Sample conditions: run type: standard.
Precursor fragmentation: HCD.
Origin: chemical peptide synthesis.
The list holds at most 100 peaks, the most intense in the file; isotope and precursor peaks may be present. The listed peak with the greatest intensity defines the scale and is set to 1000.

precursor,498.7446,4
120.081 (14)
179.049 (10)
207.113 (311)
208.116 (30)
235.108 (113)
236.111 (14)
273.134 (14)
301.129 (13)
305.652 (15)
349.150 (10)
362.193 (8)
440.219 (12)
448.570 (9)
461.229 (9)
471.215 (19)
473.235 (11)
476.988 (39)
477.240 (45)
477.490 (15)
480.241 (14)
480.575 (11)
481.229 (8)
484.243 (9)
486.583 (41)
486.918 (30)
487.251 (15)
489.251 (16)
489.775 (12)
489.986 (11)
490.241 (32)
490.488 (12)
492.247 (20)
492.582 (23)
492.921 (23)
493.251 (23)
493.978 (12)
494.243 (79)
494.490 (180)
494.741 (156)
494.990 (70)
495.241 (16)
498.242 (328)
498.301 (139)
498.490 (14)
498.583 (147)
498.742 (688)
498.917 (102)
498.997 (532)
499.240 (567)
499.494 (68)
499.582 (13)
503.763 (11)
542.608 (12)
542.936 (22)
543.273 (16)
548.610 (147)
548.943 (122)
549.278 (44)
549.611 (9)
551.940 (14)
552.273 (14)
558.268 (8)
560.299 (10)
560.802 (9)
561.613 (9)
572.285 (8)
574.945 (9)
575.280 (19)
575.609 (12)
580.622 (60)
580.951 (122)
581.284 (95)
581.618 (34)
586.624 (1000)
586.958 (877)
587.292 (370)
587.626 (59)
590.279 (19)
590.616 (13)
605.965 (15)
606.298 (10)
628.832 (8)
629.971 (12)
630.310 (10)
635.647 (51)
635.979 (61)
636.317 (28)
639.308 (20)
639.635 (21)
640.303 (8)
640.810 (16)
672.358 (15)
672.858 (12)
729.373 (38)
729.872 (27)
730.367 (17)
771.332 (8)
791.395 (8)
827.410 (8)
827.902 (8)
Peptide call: SFNWNSHLIGHQRTHTG (99%)
Mods: none
Elemental formula: C87H126N30O25
Error: -0.9 ppm
Share of listed intensity explained: 70%
Bonds covered: 9 of 16
Annotation: [(503.763, "y9^2"), (560.299, "y10^2"), (628.832, "y11^2"), (448.570, "y12^3"), (729.373, "y13^2"), (486.583, "y13^3"), (548.610, "y14^3"), (586.624, "y15^3"), (440.219, "y15^4"), (635.647, "y16^3"), (476.988, "y16^4"), (235.108, "b2"), (349.150, "b3"), (605.965, "b15^3"), (207.113, "a2"), (494.243, "precursor-18^4"), (494.490, "precursor-17^4"), (498.742, "precursor^4"), (273.134, "int NW-28"), (301.129, "int NW"), (120.081, "imm. F"), (208.116, "a2 M+1"), (236.111, "b2 M+1"), (477.240, "y16^4 M+1"), (477.490, "y16^4 M+2"), (486.918, "y13^3 M+1"), (487.251, "y13^3 M+2"), (494.741, "precursor-17^4 M+1"), (494.990, "precursor-17^4 M+2"), (495.241, "precursor-17^4 M+3"), (498.997, "precursor^4 M+1"), (548.943, "y14^3 M+1"), (549.278, "y14^3 M+2"), (549.611, "y14^3 M+3"), (560.802, "y10^2 M+1"), (586.958, "y15^3 M+1"), (587.292, "y15^3 M+2"), (587.626, "y15^3 M+3"), (606.298, "b15^3 M+1"), (635.979, "y16^3 M+1"), (636.317, "y16^3 M+2"), (729.872, "y13^2 M+1"), (730.367, "y13^2 M+2")]